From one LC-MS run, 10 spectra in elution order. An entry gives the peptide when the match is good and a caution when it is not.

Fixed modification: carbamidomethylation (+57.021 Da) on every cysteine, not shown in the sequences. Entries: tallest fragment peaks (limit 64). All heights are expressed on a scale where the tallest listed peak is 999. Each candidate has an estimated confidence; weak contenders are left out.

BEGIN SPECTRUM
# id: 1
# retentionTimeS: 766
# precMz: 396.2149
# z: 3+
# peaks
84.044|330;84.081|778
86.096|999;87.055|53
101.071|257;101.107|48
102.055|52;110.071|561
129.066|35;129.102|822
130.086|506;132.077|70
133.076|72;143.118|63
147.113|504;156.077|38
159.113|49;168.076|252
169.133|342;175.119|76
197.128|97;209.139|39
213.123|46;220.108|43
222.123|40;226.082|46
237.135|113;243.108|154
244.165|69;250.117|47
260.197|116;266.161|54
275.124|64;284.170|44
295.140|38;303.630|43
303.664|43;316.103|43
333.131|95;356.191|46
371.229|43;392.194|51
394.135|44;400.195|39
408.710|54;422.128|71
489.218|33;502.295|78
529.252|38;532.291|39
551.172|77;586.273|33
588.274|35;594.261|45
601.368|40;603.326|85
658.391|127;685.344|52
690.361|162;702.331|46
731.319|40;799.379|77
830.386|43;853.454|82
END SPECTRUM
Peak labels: no assignments
Best hit: no confident match

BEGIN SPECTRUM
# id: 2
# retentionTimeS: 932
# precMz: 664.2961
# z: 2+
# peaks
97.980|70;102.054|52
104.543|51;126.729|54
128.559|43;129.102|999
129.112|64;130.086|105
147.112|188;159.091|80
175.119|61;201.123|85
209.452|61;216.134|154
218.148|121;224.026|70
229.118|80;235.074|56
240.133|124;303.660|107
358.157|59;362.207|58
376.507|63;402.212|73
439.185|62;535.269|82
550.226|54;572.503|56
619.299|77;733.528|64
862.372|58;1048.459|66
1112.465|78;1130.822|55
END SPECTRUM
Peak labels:
147.112: y(1) +K
218.148: y(2) +A
535.269: y(5) +TSE
1112.465: y(9)
216.134: b(2) +SK
402.212: b(3) +W
129.102: y(1)-H2O
130.086: y(1)-NH3
201.123: y(2)-NH3
862.372: y(8)-CH4SO
1048.459: y(9)-CH4SO
102.054: immonium E
159.091: immonium W
Best hit: SKWEM[+15.9949]DTSEAK
Reliability: 85%
Lower-ranked matches: other (15%)
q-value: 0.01; Organism: Homo sapiens; Order not fixed by the main ion series: S1-K2, E4-D6, T7-E9

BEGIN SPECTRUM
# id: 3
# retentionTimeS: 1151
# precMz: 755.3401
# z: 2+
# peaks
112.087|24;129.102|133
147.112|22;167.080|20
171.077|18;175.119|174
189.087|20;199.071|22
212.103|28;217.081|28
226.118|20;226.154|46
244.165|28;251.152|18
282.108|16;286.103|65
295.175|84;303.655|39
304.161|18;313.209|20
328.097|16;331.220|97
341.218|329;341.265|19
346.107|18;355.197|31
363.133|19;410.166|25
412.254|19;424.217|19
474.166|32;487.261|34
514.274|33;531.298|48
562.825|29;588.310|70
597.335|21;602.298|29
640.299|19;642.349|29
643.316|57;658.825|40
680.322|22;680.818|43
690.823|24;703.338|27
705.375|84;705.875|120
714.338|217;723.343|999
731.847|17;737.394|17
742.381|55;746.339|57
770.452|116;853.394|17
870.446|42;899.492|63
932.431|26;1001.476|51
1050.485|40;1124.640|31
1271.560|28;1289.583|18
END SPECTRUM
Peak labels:
175.119: y(1) +R
331.220: y(2) +R
531.298: y(4) +AE
690.823: y(11)(2+)
217.081: b(2) +ES
313.209: y(2)-H2O
514.274: y(4)-NH3
643.316: y(5)-NH3
742.381: y(6)-NH3
870.446: y(7)-NH3
1001.476: y(8)-NH3
658.825: y(11)-CH4SO(2+)
199.071: b(2)-H2O
346.107: b(3)-H2O
474.166: b(4)-H2O
1271.560: b(11)-CH4SO
189.087: a(2)
723.343: precursor-CH4SO(2+)
746.339: precursor-H2O(2+)
112.087: immonium R-NH3
Best hit: ESM[+15.9949]QMQVEAERR
Reliability: 90%
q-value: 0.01; Organism: Homo sapiens; Order not fixed by the main ion series: M3-E8, A9-E10

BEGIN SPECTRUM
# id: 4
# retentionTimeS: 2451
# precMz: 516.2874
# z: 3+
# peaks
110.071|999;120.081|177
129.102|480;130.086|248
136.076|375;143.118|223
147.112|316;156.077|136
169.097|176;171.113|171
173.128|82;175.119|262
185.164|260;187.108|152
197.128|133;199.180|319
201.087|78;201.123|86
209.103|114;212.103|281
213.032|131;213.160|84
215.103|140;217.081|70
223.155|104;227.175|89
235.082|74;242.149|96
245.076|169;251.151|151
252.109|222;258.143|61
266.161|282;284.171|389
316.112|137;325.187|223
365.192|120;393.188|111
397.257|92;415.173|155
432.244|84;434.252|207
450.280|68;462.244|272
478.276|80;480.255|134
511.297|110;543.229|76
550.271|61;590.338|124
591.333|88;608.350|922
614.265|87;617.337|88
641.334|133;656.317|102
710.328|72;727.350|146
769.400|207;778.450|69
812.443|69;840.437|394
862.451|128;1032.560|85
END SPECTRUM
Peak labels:
147.112: y(1) +K
284.171: y(2) +H
397.257: y(3) +L
511.297: y(4) +N
608.350: y(5) +P
778.450: y(7) +AV
227.175: b(2) +LL
478.276: b(4) +NH
641.334: b(5) +Y
769.400: b(6) +Q
840.437: b(7) +A
129.102: y(1)-H2O
130.086: y(1)-NH3
266.161: y(2)-H2O
199.180: a(2)
450.280: a(4)
812.443: a(7)
143.118: AV-CO internal
171.113: AV internal
197.128: VP internal
212.103: PN internal
223.155: LH-CO internal
251.151: LH internal
252.109: NH internal
325.187: PNL internal
365.192: LNH internal
415.173: NHY internal
462.244: PNLH internal
543.229: NHYQ internal
110.071: immonium H
136.076: immonium Y
Best hit: LLNHYQAVPNLHK
Reliability: 99%
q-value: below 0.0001; Organism: Homo sapiens; Order not fixed by the main ion series: N3-H4

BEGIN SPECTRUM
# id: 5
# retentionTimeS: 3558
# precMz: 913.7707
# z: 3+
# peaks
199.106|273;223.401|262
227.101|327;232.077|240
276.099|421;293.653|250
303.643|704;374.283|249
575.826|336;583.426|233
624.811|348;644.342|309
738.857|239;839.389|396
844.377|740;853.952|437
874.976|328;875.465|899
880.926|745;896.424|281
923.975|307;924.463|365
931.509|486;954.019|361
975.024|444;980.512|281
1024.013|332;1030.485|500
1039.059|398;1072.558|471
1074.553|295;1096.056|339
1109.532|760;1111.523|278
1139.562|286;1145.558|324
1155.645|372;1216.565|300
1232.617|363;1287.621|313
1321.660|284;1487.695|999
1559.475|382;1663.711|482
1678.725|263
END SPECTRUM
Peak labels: no assignments
Best hit: no reliable match

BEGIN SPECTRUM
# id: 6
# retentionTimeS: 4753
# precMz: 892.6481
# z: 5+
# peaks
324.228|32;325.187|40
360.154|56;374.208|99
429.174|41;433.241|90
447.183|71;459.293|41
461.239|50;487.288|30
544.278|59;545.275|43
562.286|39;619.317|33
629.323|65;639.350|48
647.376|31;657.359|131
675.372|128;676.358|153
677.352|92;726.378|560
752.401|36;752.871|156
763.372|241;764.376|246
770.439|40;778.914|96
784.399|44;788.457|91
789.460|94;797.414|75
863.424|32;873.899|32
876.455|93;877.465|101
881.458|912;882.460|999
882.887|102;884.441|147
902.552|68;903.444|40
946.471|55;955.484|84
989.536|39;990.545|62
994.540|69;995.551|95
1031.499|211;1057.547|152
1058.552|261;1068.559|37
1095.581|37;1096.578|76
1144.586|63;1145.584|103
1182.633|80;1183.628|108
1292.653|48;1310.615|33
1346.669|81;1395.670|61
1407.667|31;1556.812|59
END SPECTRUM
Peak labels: no assignments
Best hit: no confident match

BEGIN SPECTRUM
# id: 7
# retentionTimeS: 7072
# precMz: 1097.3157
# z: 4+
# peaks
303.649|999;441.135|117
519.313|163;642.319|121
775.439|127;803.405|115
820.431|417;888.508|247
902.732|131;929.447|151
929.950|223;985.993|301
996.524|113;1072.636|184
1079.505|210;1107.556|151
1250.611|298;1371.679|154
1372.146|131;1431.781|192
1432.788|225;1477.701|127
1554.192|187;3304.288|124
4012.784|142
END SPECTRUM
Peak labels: no assignments
Best hit: no reliable match

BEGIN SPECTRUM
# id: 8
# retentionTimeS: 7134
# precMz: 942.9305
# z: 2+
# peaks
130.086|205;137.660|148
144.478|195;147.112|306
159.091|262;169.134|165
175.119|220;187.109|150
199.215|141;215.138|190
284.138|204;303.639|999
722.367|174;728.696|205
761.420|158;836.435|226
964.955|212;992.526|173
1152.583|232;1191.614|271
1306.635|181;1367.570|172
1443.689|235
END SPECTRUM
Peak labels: no assignments
Best hit: unknown

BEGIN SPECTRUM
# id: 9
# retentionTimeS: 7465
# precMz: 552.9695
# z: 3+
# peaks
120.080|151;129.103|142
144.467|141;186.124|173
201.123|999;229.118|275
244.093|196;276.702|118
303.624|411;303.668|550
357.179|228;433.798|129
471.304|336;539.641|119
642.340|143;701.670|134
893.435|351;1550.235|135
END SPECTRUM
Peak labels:
471.304: y(4)
229.118: b(2) +DL
201.123: a(2)
357.179: LDQ internal
Best hit: DLLDQILM[+15.9949]LDPAKR
Reliability: 55%
Lower-ranked matches: other (45%)

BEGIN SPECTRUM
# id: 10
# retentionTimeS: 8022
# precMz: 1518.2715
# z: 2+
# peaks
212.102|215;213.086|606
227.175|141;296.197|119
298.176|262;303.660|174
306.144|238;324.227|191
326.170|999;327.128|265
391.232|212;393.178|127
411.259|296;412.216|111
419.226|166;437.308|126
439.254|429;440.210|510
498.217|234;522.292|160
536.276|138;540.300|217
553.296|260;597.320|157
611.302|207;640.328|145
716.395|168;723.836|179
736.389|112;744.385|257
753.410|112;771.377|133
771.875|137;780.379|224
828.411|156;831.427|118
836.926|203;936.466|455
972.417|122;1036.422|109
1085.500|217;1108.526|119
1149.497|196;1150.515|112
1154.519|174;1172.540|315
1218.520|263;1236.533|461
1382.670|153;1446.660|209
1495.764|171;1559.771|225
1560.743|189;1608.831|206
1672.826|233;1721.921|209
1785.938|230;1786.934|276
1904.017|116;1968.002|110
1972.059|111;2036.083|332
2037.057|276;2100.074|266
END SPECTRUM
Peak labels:
498.217: y(5)
611.302: y(6) +I
936.466: y(9) +PDI
1036.422: b(8)
1149.497: b(9) +L
1236.533: b(10) +S
1446.660: b(12) +PI
1559.771: b(13) +L
780.379: b(13)(2+)
1672.826: b(14) +L
836.926: b(14)(2+)
1785.938: b(15) +L
2100.074: b(18) +SLN
327.128: b(3)-H2O
440.210: b(4)-H2O
972.417: b(8)-CH4SO
1085.500: b(9)-CH4SO
1172.540: b(10)-CH4SO
1218.520: b(10)-H2O
1382.670: b(12)-CH4SO
1495.764: b(13)-CH4SO
771.377: b(13)-H2O(2+)
771.875: b(13)-NH3(2+)
1608.831: b(14)-CH4SO
828.411: b(14)-NH3(2+)
1721.921: b(15)-CH4SO
1968.002: b(17)-H2O
2036.083: b(18)-CH4SO
298.176: LSP internal
306.144: TGF internal
324.227: PIL internal
326.170: PDI internal
393.178: TGFS internal
411.259: LSPI internal
412.216: SLNP internal
419.226: ITGF internal
437.308: PILL internal
439.254: PDII internal
540.300: PDIIT internal
597.320: PDIITG internal
1786.934: b(15) M+1
Best hit: ENTLM[+15.9949]FM[+15.9949]HLSPILLLSLNPDIITGFSS
Reliability: 90%
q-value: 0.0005; Organism: Homo sapiens; Order not fixed by the main ion series: E1-H8, P11-I12, S16-N18, P19-I21, T23-S27

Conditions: Species listed for the study: Caenorhabditis elegans and Homo sapiens. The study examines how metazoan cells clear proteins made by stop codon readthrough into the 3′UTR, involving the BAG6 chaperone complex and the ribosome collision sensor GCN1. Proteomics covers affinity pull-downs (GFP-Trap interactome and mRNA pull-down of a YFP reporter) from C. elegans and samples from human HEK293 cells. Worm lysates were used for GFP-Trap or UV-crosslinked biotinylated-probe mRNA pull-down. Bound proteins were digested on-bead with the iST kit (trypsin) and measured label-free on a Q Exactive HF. Digestion protease: trypsin. The spectra come from Q Exactive HF, and fragmentation was by HCD.